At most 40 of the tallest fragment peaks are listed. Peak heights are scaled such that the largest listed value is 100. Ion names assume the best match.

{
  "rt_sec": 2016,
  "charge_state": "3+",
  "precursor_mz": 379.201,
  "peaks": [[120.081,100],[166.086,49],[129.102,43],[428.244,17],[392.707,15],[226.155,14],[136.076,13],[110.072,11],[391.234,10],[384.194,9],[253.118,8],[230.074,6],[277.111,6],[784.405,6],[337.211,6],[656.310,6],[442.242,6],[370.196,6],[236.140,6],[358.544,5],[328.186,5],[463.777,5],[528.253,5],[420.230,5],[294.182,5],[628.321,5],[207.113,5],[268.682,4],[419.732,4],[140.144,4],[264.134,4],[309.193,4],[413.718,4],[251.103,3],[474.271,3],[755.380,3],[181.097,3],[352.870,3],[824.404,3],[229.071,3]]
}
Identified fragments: [(166.086, "y1"), (253.118, "y2"), (328.186, "b5^2"), (784.405, "b6"), (392.707, "b6^2"), (442.242, "b7^2"), (120.081, "b2-H2O^2"), (384.194, "b6-NH3^2"), (528.253, "int(QRNE)")]
Possible identities:
- KQQRNEVSF (confidence 98%)
Mods: none; Calculated monoisotopic mass: 1134.5782 Da; Matched intensity: 48%; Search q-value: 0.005; Observed mass: 1134.581 Da; Order not fixed by the main ion series: K1-N5

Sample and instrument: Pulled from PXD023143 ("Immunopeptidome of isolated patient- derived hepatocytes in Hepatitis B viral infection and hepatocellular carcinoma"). The analysed material came from Homo sapiens. The sample: extract: HLA-I bound peptides (immunoprecipitation). Sample preparation did not include digestion with a protease. Recorded with HCD fragmentation (instrument: Orbitrap Fusion Lumos).